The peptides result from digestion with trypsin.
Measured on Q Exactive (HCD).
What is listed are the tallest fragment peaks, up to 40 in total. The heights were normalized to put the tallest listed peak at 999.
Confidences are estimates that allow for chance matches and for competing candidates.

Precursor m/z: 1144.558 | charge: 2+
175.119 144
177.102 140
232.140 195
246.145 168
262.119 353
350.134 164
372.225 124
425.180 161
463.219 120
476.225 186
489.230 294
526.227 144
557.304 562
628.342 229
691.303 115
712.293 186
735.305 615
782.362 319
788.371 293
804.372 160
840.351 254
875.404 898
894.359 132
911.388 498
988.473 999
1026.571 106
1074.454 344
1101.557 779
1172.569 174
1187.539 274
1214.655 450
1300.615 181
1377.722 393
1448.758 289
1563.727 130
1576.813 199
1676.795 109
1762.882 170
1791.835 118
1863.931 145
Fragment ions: 175.119 = y1; 177.102 = a1; 232.140 = y2; 262.119 = b2; 425.180 = b3; 526.227 = b4; 557.304 = y5; 628.342 = y6; 712.293 = b6; 788.371 = y7; 840.351 = b7; 875.404 = y8; 894.359 = b8-NH3; 911.388 = b8; 1074.454 = b9; 1187.539 = b10; 1214.655 = y11; 1300.615 = b11; 1377.722 = y12; 1448.758 = y13; 1576.813 = y14; 1762.882 = y16; 1863.931 = y17
Interpretation: (cam)-FGYTGEQAYLLLSC(cam)APVEGR
How sure: 0.65